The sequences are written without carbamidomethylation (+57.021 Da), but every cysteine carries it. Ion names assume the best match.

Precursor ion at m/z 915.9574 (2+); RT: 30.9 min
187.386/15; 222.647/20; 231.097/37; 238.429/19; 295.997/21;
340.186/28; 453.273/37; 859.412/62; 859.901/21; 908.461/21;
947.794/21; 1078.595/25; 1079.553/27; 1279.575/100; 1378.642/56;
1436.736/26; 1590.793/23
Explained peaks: y13 at 1279.575 | y14 at 1378.642 | y17++ at 859.412 | b3 at 340.186 | b4 at 453.273 | TE internal at 231.097
Shortlist: {"IPEIVGGAADVESSTETR": "60%", "something else": "40%"}
Precursor neutral mass: 1829.900 Da

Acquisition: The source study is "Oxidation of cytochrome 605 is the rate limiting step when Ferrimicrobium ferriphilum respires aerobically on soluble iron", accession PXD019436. Taxon: Ferrimicrobium acidiphilum DSM 19497. Experimental condition: strain: DSM 19497; material: cells. The peptides result from digestion with trypsin. Instrument and fragmentation method: Orbitrap Fusion, HCD.